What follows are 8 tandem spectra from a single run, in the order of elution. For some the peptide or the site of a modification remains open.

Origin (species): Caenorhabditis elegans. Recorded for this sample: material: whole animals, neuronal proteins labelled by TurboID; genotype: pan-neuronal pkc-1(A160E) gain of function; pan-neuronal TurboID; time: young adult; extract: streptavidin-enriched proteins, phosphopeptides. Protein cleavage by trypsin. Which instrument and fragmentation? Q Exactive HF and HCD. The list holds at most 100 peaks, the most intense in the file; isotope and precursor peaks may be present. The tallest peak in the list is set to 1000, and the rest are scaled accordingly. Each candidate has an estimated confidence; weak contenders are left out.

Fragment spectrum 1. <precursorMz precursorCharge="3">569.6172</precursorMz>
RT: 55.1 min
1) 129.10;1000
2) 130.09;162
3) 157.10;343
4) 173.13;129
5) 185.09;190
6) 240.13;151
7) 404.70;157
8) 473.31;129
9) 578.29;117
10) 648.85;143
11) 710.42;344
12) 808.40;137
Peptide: SPQTVEEKPAS[Phospho]PTKK
Posterior probability: 0.90
Peak annotations: y1-H2O at 129.10, y1-NH3 at 130.09, a2 at 157.10, b2 at 185.09, y7^2 at 404.70, y4 at 473.31, y12-H3PO4^2 at 648.85, y7-H3PO4 at 710.42, y7 at 808.40

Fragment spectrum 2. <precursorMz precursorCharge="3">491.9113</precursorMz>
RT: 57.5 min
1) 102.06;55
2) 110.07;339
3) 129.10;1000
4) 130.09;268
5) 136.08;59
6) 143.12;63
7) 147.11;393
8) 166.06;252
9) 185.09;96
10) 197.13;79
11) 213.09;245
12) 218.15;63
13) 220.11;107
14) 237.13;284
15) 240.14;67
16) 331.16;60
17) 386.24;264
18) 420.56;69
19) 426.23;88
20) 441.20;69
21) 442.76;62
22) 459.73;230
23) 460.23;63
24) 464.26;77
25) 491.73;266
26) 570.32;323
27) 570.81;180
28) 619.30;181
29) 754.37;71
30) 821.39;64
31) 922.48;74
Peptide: VHSAIRADAS[Phospho]PAAK
Posterior probability: 0.75
Next best: VHS[Phospho]AIRADASPAAK, 0.10
Positional isomers that this scan does not fully resolve.
Peak annotations under the best match: H immonium at 110.07, y1-H2O at 129.10, y1-NH3 at 130.09, y1 at 147.11, y2 at 218.15, b2 at 237.13, PAA internal at 240.14, y4 at 386.24, y12^2 at 619.30

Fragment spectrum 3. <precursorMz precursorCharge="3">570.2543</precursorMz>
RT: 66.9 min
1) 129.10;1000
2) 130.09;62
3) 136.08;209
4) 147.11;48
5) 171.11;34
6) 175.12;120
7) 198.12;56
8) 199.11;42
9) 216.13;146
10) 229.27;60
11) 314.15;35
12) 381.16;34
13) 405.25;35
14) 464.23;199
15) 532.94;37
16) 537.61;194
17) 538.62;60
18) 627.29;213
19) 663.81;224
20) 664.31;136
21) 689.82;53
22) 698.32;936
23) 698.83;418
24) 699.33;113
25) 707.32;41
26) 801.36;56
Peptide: SKS[Phospho]SDRGGGGIYGTMR
Posterior probability: 0.70
Next best: SKSS[Phospho]DRGGGGIYGTMR, 0.15
Positional isomers that this scan does not fully resolve.
Peak annotations under the best match: Y immonium at 136.08, GI internal at 171.11, y1 at 175.12, b2-H2O at 198.12, b2-NH3 at 199.11, b2 at 216.13, y5^2 at 314.15, y4 at 464.23, y5 at 627.29, y13^2 at 663.81, y13^2 iso1 at 664.31, y14-H3PO4^2 at 698.32, y14-H3PO4^2 iso1 at 698.83, y14-H3PO4^2 iso2 at 699.33

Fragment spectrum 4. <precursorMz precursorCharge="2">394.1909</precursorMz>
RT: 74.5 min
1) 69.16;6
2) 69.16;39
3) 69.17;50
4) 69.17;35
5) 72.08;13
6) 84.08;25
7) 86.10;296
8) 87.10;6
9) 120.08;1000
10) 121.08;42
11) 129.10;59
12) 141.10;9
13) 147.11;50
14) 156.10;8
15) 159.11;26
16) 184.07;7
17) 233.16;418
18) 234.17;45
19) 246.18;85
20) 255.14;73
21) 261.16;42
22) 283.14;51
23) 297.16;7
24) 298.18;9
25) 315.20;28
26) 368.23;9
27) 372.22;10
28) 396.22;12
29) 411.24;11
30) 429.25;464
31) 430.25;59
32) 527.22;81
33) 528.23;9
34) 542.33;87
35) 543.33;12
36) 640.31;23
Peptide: FLGGS[Phospho]VK
Posterior probability: 0.98
Peak annotations: V immonium at 72.08, K-NH3 immonium at 84.08, L/I immonium at 86.10, L/I immonium iso1 at 87.10, F immonium at 120.08, F immonium iso1 at 121.08, y1-H2O at 129.10, y1 at 147.11, a2 at 233.16, a2 iso1 at 234.17, y2 at 246.18, b2 at 261.16, y3-H3PO4 at 315.20, y4-H3PO4 at 372.22, y5-H3PO4 at 429.25, y5-H3PO4 iso1 at 430.25, y5 at 527.22, y5 iso1 at 528.23, y6-H3PO4 at 542.33, y6-H3PO4 iso1 at 543.33, y6 at 640.31

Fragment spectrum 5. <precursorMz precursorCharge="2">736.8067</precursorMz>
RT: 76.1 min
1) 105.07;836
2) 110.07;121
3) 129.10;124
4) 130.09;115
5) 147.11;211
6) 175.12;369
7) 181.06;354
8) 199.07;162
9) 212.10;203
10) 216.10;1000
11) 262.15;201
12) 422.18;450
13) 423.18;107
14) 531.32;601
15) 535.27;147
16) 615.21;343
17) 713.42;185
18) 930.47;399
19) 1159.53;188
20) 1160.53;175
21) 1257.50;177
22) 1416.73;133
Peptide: unassigned

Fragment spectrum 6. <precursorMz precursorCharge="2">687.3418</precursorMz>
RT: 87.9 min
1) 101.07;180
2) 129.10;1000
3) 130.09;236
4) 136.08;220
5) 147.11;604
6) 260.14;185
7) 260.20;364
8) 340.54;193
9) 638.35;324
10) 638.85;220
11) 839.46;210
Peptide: KMS[Phospho]ESSTLGIIK
Posterior probability: 0.30
Next best: KMSES[Phospho]STLGIIK, 0.25; KMSESS[Phospho]TLGIIK, 0.20; KMSESST[Phospho]LGIIK, 0.15
Positional isomers that this scan does not fully resolve.
Peak annotations under the best match: y1-H2O at 129.10, y1-NH3 at 130.09, y1 at 147.11, b2 at 260.14, y2 at 260.20, precursor-H3PO4^2 at 638.35

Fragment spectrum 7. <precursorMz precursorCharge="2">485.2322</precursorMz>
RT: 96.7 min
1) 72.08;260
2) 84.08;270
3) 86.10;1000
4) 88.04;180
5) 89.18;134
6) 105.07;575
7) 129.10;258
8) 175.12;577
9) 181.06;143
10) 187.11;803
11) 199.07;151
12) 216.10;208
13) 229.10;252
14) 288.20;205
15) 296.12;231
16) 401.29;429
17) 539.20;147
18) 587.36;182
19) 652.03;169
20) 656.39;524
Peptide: SQS[Phospho]WLIR
Posterior probability: 0.95
Peak annotations: L/I immonium at 86.10, y1 at 175.12, b2-NH3 at 199.07, b2 at 216.10, y2 at 288.20, y3 at 401.29, y4 at 587.36, y5-H3PO4 at 656.39

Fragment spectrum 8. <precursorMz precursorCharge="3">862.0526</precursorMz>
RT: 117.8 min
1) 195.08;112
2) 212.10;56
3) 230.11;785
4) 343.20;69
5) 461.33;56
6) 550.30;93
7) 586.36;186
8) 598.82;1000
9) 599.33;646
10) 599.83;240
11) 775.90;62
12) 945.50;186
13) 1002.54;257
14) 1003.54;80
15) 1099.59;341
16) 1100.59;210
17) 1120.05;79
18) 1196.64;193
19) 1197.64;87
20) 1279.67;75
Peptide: no reliable match